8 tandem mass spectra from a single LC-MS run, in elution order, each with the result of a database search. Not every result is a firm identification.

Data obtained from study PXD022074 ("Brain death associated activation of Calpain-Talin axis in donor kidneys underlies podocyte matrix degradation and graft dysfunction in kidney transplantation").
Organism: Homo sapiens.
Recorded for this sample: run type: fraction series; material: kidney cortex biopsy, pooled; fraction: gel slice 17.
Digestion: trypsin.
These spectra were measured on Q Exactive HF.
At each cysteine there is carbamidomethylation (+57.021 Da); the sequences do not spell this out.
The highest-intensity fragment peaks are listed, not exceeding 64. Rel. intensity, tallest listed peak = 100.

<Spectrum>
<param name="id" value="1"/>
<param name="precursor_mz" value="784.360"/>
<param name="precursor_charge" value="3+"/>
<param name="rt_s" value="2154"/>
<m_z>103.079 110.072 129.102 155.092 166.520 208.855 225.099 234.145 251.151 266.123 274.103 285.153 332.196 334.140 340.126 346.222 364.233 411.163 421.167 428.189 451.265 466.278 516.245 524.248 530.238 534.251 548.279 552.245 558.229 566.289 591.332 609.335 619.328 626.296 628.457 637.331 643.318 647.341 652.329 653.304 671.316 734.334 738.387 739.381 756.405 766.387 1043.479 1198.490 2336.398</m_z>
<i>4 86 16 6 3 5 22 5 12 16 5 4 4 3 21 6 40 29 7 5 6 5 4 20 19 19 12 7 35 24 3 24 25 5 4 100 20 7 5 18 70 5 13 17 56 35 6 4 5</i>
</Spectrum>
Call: HSDLEALFQDFKDCDFFSK selected as M+2
Probability: 0.50
Competing matches: HQGVMVGMGQKDSYVGDEAQSK 0.10; anything else 0.40
The fragments do not clearly separate these candidates.
Measured neutral mass: 2350.058 Da (M+2 peak)
Labelled peaks for the leading candidate: 110.072 -> imm(H), 129.102 -> y1-H2O, 225.099 -> b2, 234.145 -> y2, 332.196 -> int(ALF), 340.126 -> b3, 643.318 -> y5, 766.387 -> b7

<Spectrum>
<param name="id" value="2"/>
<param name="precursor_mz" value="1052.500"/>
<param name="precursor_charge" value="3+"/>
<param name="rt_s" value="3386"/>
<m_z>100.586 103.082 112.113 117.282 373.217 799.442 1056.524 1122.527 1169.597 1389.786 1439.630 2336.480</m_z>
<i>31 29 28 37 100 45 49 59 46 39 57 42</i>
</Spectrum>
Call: VAIDRGTEVDIASGM[+15.9949]AIEGMCYAQNIPTR selected as M+1
Probability: 0.55
Competing matches: anything else 0.45
Measured neutral mass: 3154.478 Da (M+1 peak)
Labelled peaks: 373.217 -> y3, 799.442 -> y7, 1056.524 -> b10, 1122.527 -> y9, 1169.597 -> b11, 1439.630 -> y12

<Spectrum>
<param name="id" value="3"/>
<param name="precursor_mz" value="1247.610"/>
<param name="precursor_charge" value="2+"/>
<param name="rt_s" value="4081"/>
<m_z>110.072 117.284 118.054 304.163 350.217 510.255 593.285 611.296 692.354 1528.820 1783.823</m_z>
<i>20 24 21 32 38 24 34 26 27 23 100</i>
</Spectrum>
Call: VIHCTVPPGVDSFYLEIFDER selected as M+1
Probability: 0.90
Molecular formula: C114H169N27O34S | Matched intensity: 82% | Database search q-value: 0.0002 | Measured neutral mass: 2493.205 Da (M+1 peak)
Labelled peaks: 110.072 -> imm(H), 304.163 -> y2, 350.217 -> b3, 510.255 -> b4, 593.285 -> b5-H2O, 611.296 -> b5, 692.354 -> b6-H2O, 1783.823 -> y15

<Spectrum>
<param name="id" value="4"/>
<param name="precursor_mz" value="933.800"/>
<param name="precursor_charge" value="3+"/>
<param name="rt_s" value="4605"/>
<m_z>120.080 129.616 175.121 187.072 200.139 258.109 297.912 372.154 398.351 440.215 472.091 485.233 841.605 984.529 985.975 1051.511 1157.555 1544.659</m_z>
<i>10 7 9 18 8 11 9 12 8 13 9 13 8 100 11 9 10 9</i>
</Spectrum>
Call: DAANILVMGVENSAKEGDPGTIFFFR selected as M+1
Probability: 0.90
Molecular formula: C125H192N32O39S | Matched intensity: 74% | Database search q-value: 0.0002 | Measured neutral mass: 2798.378 Da (M+1 peak)
Labelled peaks: 120.080 -> imm(F), 175.121 -> y1, 187.072 -> b2, 200.139 -> int(AK), 258.109 -> b3, 372.154 -> b4, 485.233 -> b5, 984.529 -> b10, 985.975 -> y18++, 1051.511 -> y19++

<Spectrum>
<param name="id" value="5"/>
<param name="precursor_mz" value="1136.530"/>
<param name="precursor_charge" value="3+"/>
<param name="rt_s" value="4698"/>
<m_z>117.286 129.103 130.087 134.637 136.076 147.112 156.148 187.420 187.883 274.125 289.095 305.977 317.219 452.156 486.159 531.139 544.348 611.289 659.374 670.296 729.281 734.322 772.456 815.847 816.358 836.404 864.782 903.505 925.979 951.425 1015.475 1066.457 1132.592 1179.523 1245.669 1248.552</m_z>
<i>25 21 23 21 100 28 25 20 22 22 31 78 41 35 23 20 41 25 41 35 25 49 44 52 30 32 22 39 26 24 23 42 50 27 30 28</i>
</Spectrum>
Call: YGSRFPQDDLCQYITSDDLTQMLDNLGLK selected as M+1
Probability: 0.98
Molecular formula: C147H228N38O51S2 | Matched intensity: 68% | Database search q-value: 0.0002 | Measured neutral mass: 3406.568 Da (M+1 peak)
Labelled peaks: 129.103 -> y1-H2O, 130.087 -> y1-NH3, 136.076 -> imm(Y), 147.112 -> y1, 289.095 -> int(CQ), 317.219 -> y3, 452.156 -> int(CQY), 544.348 -> y5, 611.289 -> b5, 659.374 -> y6, 670.296 -> b11++, 729.281 -> int(PQDDLC), 734.322 -> b12++, 772.456 -> y7, 815.847 -> b13++, 836.404 -> b7, 903.505 -> y8, 951.425 -> b8, 1066.457 -> b9, 1132.592 -> y10, 1179.523 -> b10, 1245.669 -> y11

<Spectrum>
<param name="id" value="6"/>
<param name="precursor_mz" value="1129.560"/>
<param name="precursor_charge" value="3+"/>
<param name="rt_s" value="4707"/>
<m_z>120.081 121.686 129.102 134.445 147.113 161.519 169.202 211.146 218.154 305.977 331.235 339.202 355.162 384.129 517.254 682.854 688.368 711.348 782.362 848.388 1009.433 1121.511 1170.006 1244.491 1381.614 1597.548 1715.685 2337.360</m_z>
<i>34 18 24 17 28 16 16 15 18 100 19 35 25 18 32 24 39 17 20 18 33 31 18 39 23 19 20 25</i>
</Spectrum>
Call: ALGHDSPLNQFLAGAAAGAIQCVICCPMELAK selected as M+3
Probability: 0.85
Competing matches: anything else 0.15
Molecular formula: C145H235N41O44S4 | Matched intensity: 38% | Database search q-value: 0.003 | Measured neutral mass: 3385.658 Da (M+3 peak)
Labelled peaks: 120.081 -> imm(F), 129.102 -> y1-H2O, 147.113 -> y1, 218.154 -> y2, 331.235 -> y3, 517.254 -> b10++, 682.854 -> b13++, 688.368 -> y6, 711.348 -> b14++, 848.388 -> y7, 1121.511 -> y9

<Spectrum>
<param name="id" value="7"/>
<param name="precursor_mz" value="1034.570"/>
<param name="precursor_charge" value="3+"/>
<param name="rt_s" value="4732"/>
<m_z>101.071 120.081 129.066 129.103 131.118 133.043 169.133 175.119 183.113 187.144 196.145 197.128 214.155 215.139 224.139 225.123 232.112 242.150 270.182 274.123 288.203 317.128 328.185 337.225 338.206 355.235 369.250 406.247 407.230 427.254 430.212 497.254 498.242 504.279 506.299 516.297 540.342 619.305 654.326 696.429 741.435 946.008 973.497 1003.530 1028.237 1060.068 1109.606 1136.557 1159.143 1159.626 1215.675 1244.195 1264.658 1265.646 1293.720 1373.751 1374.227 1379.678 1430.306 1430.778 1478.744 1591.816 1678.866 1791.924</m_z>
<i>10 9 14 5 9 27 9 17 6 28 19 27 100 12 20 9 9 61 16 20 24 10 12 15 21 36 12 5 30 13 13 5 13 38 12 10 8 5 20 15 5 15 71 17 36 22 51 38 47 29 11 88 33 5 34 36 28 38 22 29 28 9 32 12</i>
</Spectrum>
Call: QILCVGLVVLDVISLVDKYPKEDSEIR selected as M+1
Probability: 0.99
Molecular formula: C139H234N34O43S | Matched intensity: 78% | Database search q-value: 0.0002 | Measured neutral mass: 3100.688 Da (M+1 peak)
Labelled peaks: 101.071 -> a1, 133.043 -> imm(C(cam)), 175.119 -> y1, 214.155 -> a2, 224.139 -> b2-H2O, 225.123 -> b2-NH3, 242.150 -> b2, 270.182 -> int(VGL), 274.123 -> int(LC), 288.203 -> y2, 317.128 -> int(CVG), 328.185 -> int(VLD), 337.225 -> b3-H2O, 338.206 -> b3-NH3, 355.235 -> b3, 369.250 -> int(VGLV), 427.254 -> int(VVLD), 430.212 -> y7-NH3++, 497.254 -> b4-H2O, 498.242 -> b4-NH3, 504.279 -> y4, 619.305 -> y5, 654.326 -> b6-NH3, 946.008 -> y16++, 973.497 -> y8, 1003.530 -> y17++, 1028.237 -> precursor-H2O+++, 1060.068 -> y18++, 1109.606 -> y19++, 1136.557 -> y9, 1159.143 -> y20++, 1215.675 -> y21++, 1244.195 -> y22++, 1264.658 -> y10, 1293.720 -> y23++, 1373.751 -> y24++, 1379.678 -> y11, 1430.306 -> y25++, 1478.744 -> y12, 1591.816 -> y13, 1678.866 -> y14, 1791.924 -> y15

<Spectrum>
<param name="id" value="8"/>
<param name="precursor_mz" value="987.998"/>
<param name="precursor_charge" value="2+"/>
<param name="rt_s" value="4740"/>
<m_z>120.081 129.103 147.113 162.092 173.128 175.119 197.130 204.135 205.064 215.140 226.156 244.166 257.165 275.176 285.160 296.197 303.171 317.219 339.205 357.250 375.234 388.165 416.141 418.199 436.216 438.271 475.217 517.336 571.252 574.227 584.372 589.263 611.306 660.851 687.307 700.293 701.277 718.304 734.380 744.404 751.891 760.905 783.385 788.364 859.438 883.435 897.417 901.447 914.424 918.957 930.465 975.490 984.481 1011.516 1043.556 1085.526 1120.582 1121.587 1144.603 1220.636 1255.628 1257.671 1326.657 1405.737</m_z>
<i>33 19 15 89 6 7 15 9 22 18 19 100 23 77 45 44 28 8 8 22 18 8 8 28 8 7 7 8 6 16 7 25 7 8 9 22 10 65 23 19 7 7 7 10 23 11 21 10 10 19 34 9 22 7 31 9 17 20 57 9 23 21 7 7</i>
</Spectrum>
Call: [+42.0106]-FLDGNELTLADCNLLPK
Probability: 0.75
Competing matches: anything else 0.25
Measured neutral mass: 1973.981 Da
Labelled peaks: 120.081 -> imm(F), 129.103 -> y1-H2O, 147.113 -> y1, 162.092 -> a1, 197.130 -> int(LT-H2O), 215.140 -> int(LT), 226.156 -> y2-H2O, 244.166 -> y2, 275.176 -> a2, 285.160 -> b2-H2O, 303.171 -> b2, 357.250 -> y3, 388.165 -> int(CNL), 416.141 -> int(DGNE), 418.199 -> b3, 438.271 -> int(NLLP), 475.217 -> b4, 571.252 -> b5-H2O, 584.372 -> y5, 589.263 -> b5, 700.293 -> b6-H2O, 701.277 -> b6-NH3, 718.304 -> b6, 744.404 -> y6, 859.438 -> y7, 914.424 -> b8-H2O, 930.465 -> y8, 1043.556 -> y9, 1144.603 -> y10, 1257.671 -> y11